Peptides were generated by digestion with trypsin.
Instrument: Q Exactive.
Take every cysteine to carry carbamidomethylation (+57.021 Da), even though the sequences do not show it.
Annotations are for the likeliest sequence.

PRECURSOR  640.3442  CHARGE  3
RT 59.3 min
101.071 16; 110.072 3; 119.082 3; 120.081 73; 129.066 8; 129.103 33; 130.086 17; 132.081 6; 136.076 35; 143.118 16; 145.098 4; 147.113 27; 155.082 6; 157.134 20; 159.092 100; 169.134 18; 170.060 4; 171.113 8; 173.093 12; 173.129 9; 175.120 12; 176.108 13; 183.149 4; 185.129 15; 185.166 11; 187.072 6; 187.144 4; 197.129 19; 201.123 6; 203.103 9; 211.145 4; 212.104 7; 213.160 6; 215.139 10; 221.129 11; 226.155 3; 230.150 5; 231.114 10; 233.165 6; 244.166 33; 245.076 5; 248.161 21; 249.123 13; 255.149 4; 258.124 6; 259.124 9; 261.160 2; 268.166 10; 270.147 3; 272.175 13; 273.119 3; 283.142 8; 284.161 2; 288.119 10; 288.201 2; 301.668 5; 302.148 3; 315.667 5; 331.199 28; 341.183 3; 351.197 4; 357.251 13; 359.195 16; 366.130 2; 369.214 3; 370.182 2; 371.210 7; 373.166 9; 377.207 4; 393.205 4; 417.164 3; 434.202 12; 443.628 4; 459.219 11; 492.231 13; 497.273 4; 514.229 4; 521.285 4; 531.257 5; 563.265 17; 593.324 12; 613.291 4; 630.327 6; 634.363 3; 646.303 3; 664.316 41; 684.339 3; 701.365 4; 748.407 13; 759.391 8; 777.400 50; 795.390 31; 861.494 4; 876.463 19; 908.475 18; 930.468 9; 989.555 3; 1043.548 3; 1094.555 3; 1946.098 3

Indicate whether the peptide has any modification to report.
No, nothing to report.

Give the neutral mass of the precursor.
1918.011 Da. Working: subtract the proton mass 1.00728 from the m/z, then multiply by 3.

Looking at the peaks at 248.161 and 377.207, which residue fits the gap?
For a gap of 129.046, the match is glutamate (E), with residue mass 129.043.

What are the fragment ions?
ion	m/z
y1+	147.113
y2+	248.161
y3+	377.207
y4+	492.231
y5+	563.265
y6+	664.316
y7+	777.400
y8+	876.463
y9+	989.555
b2+	249.123
b4+	434.202
b5+	531.257
b6+	630.327
b7+	701.365
b9+	930.468
b10+	1043.548
y1-H2O+	129.103
y1-NH3+	130.086
y2-H2O+	230.150
y3-H2O+	359.195
y6-H2O+	646.303
y7-H2O+	759.391
b2-H2O+	231.114
b3-H2O+	302.148
b5-NH3+	514.229
b6-NH3+	613.291
b7-NH3+	684.339
a2+	221.129
int PVA	268.166
int ANP	283.142
int TAD	288.119
int PVAT	369.214
int TADE	417.164
int PVATQ	497.273
immonium Q	101.071
immonium F	120.081

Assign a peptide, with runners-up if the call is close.
FTANPVATQLVLTADETK 99%
Another precursor seems to contribute: LAWLSDYVSPK [z=2] - b2+ 185.129, y2+ 244.166, y3+ 331.199, b3+ 371.210, y7+ 795.390, y8+ 908.475, y9+ 1094.555